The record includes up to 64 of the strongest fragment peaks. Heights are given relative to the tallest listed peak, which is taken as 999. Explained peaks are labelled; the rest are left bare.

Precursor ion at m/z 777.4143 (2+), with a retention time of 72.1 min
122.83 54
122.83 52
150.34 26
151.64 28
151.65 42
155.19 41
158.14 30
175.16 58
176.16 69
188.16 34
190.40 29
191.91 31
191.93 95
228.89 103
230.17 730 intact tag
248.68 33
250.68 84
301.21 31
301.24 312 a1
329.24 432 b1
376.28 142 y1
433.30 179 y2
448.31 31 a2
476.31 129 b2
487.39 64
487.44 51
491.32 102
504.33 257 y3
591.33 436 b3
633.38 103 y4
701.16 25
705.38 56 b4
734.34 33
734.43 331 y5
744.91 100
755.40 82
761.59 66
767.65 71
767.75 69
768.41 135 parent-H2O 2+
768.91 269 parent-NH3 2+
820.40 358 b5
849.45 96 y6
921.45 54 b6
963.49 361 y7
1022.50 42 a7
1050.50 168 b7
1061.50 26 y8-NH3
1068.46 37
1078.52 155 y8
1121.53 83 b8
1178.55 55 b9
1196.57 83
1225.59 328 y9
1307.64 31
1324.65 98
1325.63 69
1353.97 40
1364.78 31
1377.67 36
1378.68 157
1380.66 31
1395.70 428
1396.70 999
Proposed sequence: (tmt)-VFDNDTEAGK(tmt) 0.99
Modified residues: a TMT 6/10/11-plex tag on the N-terminus and a TMT 6/10/11-plex tag on K10; Chemical formula: C62[13C]8H110N14[15N]2O23; Precursor mass error: +0.1 ppm; Backbone bonds with an ion: 9 of 9; Source protein: Glucosamine-6-phosphate deaminase (nagB, A0AAQ2N107); Residues: 5-14; Neutral mass: 1552.814 Da

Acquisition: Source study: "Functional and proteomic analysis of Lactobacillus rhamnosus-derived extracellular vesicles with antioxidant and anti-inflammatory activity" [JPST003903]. The biological source of the sample is Lacticaseibacillus rhamnosus. Vesicles lysed in 8 M urea, reduced with DTT, alkylated with iodoacetamide, trypsin digested, C18 desalted, TMT 6-plex labelled and pooled; nano-LC on PepMap C18 50 cm, 180 min gradient, Orbitrap Exploris 480. Protein digestion was performed with trypsin. Fragmentation: HCD.